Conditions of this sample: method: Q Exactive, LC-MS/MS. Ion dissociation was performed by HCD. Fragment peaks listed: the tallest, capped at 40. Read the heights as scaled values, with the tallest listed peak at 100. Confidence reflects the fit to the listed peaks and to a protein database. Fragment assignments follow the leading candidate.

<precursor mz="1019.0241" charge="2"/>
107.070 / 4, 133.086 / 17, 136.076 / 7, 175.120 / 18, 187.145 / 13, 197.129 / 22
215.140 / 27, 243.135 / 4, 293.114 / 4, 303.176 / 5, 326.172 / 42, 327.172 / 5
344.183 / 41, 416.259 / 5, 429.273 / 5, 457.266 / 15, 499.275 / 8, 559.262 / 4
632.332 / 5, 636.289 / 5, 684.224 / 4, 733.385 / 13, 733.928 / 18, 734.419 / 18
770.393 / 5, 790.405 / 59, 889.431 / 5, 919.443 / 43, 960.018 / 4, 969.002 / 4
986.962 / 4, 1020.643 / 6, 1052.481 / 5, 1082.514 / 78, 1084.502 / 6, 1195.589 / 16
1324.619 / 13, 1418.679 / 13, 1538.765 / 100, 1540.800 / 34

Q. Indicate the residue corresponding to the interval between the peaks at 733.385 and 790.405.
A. They sit 57.020 apart, and that matches glycine (G) (residue mass 57.021).

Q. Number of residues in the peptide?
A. It contains 17 residues.

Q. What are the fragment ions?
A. 175.120 = y1 +R | 303.176 = y2 +Q | 416.259 = y3 +I | 632.332 = y5 +SE | 733.385 = y6 +T | 790.405 = y7 +G | 919.443 = y8 +E | 1082.514 = y9 +Y | 1195.589 = y10 +I | 1324.619 = y11 +E | 1538.765 = y13 +IT | 499.275 = b4 | 187.145 = IT-CO internal | 197.129 = IT-H2O internal | 215.140 = IT internal | 243.135 = EI internal | 293.114 = YE internal | 457.266 = ITEI internal | 136.076 = imm Y

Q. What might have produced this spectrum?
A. RDARITEIYEGTSEIQR, 99%